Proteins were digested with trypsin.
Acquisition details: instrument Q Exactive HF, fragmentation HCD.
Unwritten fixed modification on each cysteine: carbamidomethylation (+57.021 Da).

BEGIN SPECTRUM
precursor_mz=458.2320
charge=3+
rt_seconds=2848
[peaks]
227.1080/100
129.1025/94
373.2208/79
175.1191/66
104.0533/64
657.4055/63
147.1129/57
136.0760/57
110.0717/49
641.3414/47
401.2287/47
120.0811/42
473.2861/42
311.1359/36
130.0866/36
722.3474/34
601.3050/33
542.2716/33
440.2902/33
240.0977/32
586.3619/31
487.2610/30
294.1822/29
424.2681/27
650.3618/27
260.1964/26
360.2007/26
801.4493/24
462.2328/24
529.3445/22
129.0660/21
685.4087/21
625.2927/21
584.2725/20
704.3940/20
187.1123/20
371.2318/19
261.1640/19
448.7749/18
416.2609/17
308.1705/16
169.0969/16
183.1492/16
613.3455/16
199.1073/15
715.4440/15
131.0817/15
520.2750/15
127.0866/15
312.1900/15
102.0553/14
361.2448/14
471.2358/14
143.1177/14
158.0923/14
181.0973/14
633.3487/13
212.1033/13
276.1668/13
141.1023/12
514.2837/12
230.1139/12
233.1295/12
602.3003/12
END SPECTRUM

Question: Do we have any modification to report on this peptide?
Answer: No, nothing to report.

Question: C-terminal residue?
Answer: R = arginine.

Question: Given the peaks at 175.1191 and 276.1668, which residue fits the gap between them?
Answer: The two peaks differ by 101.0477; this matches threonine (T), residue mass 101.0477.

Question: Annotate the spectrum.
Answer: imm(M) 104.0533 | imm(H) 110.0717 | imm(Y) 136.0760 | a2 143.1177 | y1-NH3 158.0923 | y1 175.1191 | y3²⁺ 187.1123 | y2 276.1668 | b3 308.1705 | y3 373.2208 | b4 471.2358 | y4 487.2610 | b5 542.2716 | y5 601.3050 | a6 613.3455 | b6 641.3414

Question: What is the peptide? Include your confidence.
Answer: LGHYAVMNNPTR
Confidence: 99%
Other possibilities: none found

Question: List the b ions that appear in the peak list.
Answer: b3, b4, b5 and b6.

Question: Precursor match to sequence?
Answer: Using the theoretical m/z of 458.2312, one obtains an error of +1.8 ppm.

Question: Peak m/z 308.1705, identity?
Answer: It is b3 at m/z 308.1705: the first 3 residues (LGH), charge 1+.

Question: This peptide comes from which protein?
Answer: Interleukin enhancer-binding factor 2 (ILF2, Q12905), residues 248 to 259.